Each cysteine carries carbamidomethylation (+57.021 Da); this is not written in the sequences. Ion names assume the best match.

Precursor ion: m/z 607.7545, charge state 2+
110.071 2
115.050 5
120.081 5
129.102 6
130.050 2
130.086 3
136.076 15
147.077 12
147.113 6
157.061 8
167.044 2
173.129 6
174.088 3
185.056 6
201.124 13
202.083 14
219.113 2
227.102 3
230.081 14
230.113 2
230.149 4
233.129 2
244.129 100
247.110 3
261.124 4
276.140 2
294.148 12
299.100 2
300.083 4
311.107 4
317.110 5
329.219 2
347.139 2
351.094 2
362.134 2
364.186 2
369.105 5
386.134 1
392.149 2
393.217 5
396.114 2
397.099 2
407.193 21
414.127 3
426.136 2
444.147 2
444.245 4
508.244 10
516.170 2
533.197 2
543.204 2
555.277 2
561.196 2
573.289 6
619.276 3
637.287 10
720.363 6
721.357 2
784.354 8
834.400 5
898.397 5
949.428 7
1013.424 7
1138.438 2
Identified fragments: y1 +K at 147.113 | y2 +M[+15.9949] at 294.148 | y3 +V at 393.217 | y4 +D at 508.244 | y5 +E at 637.287 | y6 +F at 784.354 | y7 +N at 898.397 | y8 +D at 1013.424 | b2 +SN at 202.083 | b3 +D at 317.110 | y1-H2O at 129.102 | y1-NH3 at 130.086 | y2-CH4SO at 230.149 | y2-H2O at 276.140 | y3-CH4SO at 329.219 | y4-CH4SO at 444.245 | y5-CH4SO at 573.289 | y5-H2O at 619.276 | y7-CH4SO at 834.400 | y8-CH4SO at 949.428 | b2-NH3 at 185.056 | b3-H2O at 299.100 | b3-NH3 at 300.083 | b4-NH3 at 414.127 | b5-NH3 at 561.196 | a2 at 174.088 | Imm-F at 120.081
Interpretation: SNDNFEDVM[+15.9949]K (confident)
PTMs: oxidation on M9 | Precursor mass error: +1.9 ppm | Intensity explained: 36% | Cleavages seen: 8 of 9 | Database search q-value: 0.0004 | Precursor neutral mass: 1213.494 Da

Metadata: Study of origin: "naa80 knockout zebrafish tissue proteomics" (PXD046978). The sample originates from Danio rerio. Recorded for this sample: material: gut; genotype: wild type. The digestion used trypsin. Instrument: Orbitrap Exploris 480; fragmentation: HCD.